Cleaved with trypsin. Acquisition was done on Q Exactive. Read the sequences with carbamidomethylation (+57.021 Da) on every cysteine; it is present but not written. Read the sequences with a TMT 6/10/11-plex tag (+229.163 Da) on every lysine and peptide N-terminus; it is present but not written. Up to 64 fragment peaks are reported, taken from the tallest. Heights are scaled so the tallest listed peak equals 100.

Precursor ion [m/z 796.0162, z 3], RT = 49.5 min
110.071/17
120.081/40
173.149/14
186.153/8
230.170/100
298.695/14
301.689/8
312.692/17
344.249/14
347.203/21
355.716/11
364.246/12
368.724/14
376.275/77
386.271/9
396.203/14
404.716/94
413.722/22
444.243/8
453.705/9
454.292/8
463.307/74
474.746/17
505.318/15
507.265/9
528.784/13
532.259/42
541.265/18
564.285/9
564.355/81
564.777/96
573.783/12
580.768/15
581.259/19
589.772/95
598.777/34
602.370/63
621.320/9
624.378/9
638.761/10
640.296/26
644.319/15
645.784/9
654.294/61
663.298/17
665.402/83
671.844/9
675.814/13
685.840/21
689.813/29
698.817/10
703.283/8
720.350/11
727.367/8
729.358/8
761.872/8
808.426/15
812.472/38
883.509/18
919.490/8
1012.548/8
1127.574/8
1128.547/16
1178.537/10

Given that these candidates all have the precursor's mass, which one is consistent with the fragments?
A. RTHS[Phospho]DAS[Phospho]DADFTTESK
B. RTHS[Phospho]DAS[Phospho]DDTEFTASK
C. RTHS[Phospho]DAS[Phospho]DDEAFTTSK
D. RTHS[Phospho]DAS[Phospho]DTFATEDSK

Answer: C
b and y ion matches: 10 for A, 9 for B, 12 for C and 10 for D.

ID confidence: confident
Assignments: 110.071 is immonium H | 120.081 is immonium F | 230.170 is intact tag | 312.692 is b(3)(2+) | 347.203 is b(4)-98(2+) | 376.275 is y(1) | 386.271 is b(1) | 404.716 is b(5)-98(2+) | 453.705 is b(5)(2+) | 463.307 is y(2) | 564.355 is y(3) | 624.378 is b(3) | 638.761 is b(9)-98(2+) | 665.402 is y(4) | 703.283 is b(10)-98(2+) | 808.426 is b(5)-98 | 812.472 is y(5) | 883.509 is y(6) | 1012.548 is y(7) | 1127.574 is y(8)